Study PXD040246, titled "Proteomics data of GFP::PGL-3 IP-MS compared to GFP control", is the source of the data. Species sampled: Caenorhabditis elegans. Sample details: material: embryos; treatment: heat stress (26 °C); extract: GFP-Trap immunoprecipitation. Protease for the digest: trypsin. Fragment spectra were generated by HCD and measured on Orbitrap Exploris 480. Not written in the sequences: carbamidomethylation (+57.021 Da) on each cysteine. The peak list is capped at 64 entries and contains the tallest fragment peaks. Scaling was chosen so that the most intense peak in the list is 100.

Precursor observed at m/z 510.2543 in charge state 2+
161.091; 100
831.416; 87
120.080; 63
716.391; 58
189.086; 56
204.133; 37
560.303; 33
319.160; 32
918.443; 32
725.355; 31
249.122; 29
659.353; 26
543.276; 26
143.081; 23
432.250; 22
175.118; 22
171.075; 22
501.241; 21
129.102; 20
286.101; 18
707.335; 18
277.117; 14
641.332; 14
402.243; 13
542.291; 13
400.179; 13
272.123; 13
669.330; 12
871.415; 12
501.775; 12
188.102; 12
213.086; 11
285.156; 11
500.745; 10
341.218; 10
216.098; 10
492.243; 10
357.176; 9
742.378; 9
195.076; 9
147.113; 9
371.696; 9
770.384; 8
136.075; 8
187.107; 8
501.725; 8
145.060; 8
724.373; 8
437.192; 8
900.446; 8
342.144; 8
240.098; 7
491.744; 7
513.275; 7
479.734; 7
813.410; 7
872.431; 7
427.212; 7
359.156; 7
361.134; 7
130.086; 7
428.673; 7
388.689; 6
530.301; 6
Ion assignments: 147.113: y1 +K; 204.133: y2 +G; 319.160: y3 +D; 560.303: y5 +QI; 716.391: y7 +GV; 831.416: y8 +D; 918.443: y9 +S; 189.086: b2 +TS; 361.134: b4 +DG; 129.102: y1-H2O; 130.086: y1-NH3; 187.107: y2-NH3; 542.291: y5-H2O; 543.276: y5-NH3; 813.410: y8-H2O; 900.446: y9-H2O; 171.075: b2-H2O; 286.101: b3-H2O; 161.091: a2; 501.241: p-H2O++; 272.123: DGV internal; 285.156: GVQ internal; 341.218: VQI internal; 357.176: QID internal; 359.156: SDGV internal; 400.179: DGVQ internal
Leading candidate: TSDGVQIDGK (confident)
Modified residues: none | Calculated monoisotopic mass: 1018.4931 Da | Explained intensity: 57% | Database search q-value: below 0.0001 | Protein match: AP-3 complex subunit delta (apd-3, O16637) | Residues: 1221-1230 | Taxon: Caenorhabditis elegans | Residues whose order the peaks leave open: Q6-I7